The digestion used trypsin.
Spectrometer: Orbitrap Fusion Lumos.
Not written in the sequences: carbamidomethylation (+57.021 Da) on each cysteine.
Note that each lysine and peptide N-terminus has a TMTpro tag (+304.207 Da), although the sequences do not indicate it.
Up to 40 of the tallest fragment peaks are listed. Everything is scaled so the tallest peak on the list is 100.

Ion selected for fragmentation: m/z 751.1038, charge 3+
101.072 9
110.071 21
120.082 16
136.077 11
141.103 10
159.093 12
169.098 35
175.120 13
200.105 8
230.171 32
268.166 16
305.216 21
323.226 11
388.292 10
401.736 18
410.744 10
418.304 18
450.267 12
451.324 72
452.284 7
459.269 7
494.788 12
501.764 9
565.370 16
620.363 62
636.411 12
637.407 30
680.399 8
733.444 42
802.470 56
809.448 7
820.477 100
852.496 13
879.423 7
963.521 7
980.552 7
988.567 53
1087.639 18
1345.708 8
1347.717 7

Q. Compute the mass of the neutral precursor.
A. Using (m/z − 1.00728) × 3, the mass is 2250.290 Da.

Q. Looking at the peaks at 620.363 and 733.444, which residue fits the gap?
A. The peaks are 113.081 apart, matching leucine or isoleucine (L/I) with residue mass 113.084.

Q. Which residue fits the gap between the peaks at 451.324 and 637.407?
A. Between the peaks lies a gap of 186.083, matching tryptophan (W), for which the residue mass is 186.079.

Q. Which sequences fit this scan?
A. LSDLSPAVIAQTNWK, 99%

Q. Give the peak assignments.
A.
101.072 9 immonium Q
110.071 21 ?
120.082 16 ?
136.077 11 ?
141.103 10 int. PA-CO
159.093 12 immonium W
169.098 35 int. PA
175.120 13 ?
200.105 8 int. AQ
230.171 32 ?
268.166 16 int. PAV
305.216 21 intact tag
323.226 11 ?
388.292 10 ?
401.736 18 ?
410.744 10 ?
418.304 18 b1
450.267 12 ?
451.324 72 y1
452.284 7 ?
459.269 7 ?
494.788 12 ?
501.764 9 ?
565.370 16 ?
620.363 62 b3
636.411 12 ?
637.407 30 y2
680.399 8 ?
733.444 42 b4
802.470 56 b5-H2O
809.448 7 ?
820.477 100 b5
852.496 13 y4
879.423 7 ?
963.521 7 y5-NH3
980.552 7 y5
988.567 53 b7
1087.639 18 b8
1345.708 8 ?
1347.717 7 ?

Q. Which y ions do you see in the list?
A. y1, y2, y4 and y5.

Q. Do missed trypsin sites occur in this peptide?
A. Zero missed sites.